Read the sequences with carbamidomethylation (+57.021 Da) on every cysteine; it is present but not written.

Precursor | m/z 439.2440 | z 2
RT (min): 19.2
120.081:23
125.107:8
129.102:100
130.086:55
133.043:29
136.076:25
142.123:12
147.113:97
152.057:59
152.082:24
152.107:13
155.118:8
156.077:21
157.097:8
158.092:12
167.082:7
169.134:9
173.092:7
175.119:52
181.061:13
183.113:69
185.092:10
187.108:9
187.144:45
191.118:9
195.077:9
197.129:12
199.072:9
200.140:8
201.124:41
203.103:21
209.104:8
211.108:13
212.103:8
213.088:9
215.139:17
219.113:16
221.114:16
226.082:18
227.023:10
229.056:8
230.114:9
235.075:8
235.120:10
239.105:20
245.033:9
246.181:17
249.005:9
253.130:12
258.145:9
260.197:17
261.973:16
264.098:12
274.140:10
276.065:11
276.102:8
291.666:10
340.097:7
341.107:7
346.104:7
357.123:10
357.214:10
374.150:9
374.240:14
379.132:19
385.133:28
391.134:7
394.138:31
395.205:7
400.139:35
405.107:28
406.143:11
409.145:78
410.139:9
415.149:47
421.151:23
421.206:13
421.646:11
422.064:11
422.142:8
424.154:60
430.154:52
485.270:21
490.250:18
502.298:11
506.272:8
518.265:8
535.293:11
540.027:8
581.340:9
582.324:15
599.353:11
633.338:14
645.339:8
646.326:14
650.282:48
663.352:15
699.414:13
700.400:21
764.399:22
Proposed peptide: LTQQM[Oxidation]IK (99%)
Theoretical neutral mass: 876.4739 Da
Matched intensity: 23%
Backbone bonds with an ion: 5 of 6
Observed mass: 876.473 Da
Assignments: y1-H2O at 129.102, y1-NH3 at 130.086, y1 at 147.113, a2 at 187.144, b2-H2O at 197.129, b2 at 215.139, y2 at 260.197, y4-NH3 at 518.265, y4 at 535.293, y5-CH4SO at 599.353, y5-NH3 at 646.326, y5 at 663.352, y6-CH4SO at 700.400, y6 at 764.399

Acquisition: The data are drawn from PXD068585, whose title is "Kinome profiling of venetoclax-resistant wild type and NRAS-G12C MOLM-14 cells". organism=Homo sapiens. Experimental condition: strain: MOLM-14; material: cells; genotype: NRAS G12C; extract: multiplexed kinase inhibitor bead enrichment. The protein sample was treated with trypsin for digestion. The peptide ions were fragmented by HCD; the mass spectrometer was Q Exactive HF.